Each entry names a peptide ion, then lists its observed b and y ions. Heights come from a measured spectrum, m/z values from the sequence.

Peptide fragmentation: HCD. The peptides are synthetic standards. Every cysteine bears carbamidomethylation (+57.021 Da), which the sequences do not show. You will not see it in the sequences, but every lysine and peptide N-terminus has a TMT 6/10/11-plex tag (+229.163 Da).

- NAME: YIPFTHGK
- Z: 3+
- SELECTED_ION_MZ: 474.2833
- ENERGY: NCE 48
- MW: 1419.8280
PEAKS
(285.682;10) "y3(2+)";
(376.276;10) "y1";
(393.234;100) "b1";
(433.297;61) "y2";
(506.318;68) "b2";
(570.356;7) "y3";
(603.370;2) "b3";
(671.404;2) "y4";
(750.439;3) "b4"
END

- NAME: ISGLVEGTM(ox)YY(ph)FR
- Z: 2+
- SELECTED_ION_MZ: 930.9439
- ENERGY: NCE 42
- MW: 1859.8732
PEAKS
(175.119;79) "y1";
(322.187;18) "y2";
(343.254;85) "b1";
(430.286;46) "b2";
(487.308;80) "b3";
(565.217;10) "y3";
(600.392;100) "b4";
(699.460;66) "b5";
(728.280;19) "y4";
(828.503;37) "b6";
(885.524;23) "b7";
(986.572;18) "b8"
END

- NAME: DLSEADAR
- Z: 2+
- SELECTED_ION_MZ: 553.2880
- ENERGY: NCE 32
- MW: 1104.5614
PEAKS
(175.119;19) "y1";
(246.156;99) "y2";
(345.197;13) "b1";
(361.183;1) "y3";
(432.220;9) "y4";
(458.281;7) "b2";
(545.313;6) "b3";
(561.263;2) "y5";
(648.295;5) "y6";
(674.356;18) "b4";
(745.393;10) "b5";
(761.379;14) "y7";
(860.420;100) "b6";
(931.457;10) "b7"
END